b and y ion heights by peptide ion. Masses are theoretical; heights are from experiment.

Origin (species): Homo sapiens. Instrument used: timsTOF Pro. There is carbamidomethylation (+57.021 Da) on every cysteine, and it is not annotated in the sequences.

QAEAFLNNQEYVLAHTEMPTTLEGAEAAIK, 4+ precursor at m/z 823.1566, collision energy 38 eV
[329.1456, 46] (b3)
[600.8271, 71] (y12^2)
[659.3723, 42] (y7)
[660.3351, 32] (b6)
[774.3781, 59] (b7)
[788.4149, 76] (y8)
[888.4210, 45] (b8)
[901.4989, 44] (y9)
[1002.5466, 31] (y10)
[1016.4796, 35] (b9)
[1073.0485, 100] (y20^2)
[1137.5697, 46] (y21^2)
[1308.5854, 21] (b11)

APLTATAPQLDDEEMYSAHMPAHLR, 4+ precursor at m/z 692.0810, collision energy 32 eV
[288.2030, 42] (y2)
[425.2619, 35] (y3)
[431.2292, 82] (y7^2)
[496.2990, 33] (y4)
[510.2638, 79] (y9^2)
[555.3137, 70] (b6)
[591.7955, 55] (y10^2)
[593.3518, 41] (y5)
[626.3508, 41] (b7)
[657.3157, 91] (y11^2)
[721.8370, 63] (y12^2)
[723.4036, 38] (b8)
[724.3923, 100] (y6)
[786.3583, 49] (y13^2)
[843.8718, 72] (y14^2)
[851.4622, 79] (b9)
[861.4512, 57] (y7)
[901.3853, 50] (y15^2)
[932.4883, 32] (y8)
[957.9273, 59] (y16^2)
[1019.5203, 63] (y9)
[1021.9566, 69] (y17^2)
[1079.5731, 25] (b11)
[1182.5836, 48] (y10)
[1194.6001, 29] (b12)
[1313.6241, 32] (y11)

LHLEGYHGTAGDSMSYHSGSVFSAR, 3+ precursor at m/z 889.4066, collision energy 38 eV
[364.2343, 51] (b3)
[474.2383, 100] (y9^2)
[480.2565, 65] (y4)
[666.3569, 51] (y6)
[708.3223, 46] (y13^2)
[713.3617, 71] (b6)
[723.3784, 37] (y7)
[810.4105, 54] (y8)
[850.4206, 52] (b7)
[880.3889, 61] (y17^2)
[1087.4714, 58] (y21^2)
[1110.5327, 14] (y10)
[1151.9927, 59] (y22^2)
[1246.5504, 78] (b24^2)
[1277.0642, 15] (y24^2)

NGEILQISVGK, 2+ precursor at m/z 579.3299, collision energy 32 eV
[301.1143, 60] (b3)
[390.2347, 56] (y4)
[503.3188, 59] (y5)
[631.3774, 100] (y6)
[744.4614, 65] (y7)